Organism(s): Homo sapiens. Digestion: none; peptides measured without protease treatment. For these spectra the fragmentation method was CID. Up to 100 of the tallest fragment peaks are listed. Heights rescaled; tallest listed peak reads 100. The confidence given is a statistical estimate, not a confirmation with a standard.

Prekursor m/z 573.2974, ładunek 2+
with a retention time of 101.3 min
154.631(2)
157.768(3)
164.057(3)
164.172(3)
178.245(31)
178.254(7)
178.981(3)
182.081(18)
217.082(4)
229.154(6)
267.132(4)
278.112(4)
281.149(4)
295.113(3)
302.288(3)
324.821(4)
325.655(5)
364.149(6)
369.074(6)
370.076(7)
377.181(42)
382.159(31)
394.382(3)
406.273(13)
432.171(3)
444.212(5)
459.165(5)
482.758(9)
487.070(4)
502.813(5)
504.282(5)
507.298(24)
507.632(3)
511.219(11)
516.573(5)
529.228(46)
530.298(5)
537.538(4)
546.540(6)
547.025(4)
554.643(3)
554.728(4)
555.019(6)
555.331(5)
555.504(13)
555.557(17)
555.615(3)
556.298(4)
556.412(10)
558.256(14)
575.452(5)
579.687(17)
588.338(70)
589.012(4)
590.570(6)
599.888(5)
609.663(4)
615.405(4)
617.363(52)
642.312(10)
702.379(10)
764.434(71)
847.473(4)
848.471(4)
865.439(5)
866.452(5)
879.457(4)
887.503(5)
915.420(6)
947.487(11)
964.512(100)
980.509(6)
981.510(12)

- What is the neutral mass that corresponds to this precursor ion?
  1144.580 Da; that is (m/z − 1.00728) times 2.

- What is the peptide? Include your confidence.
  1) LVYQIFDTF - 0.99

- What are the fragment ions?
  b6: 764.434
b5: 617.363
y4: 529.228
y3: 382.159
y4-H2O: 511.219
y5: 642.312
y3-H2O: 364.149
b8: 980.509
y7-H2O: 915.420
b4: 504.282
y2: 267.132
b7: 879.457
Likely also present: FLDLVNYVY (2+), giving y1 182.081, y2 281.149, y3 444.212, y4 558.256, b5 588.338, b6 702.379, b7 865.439, b8 964.512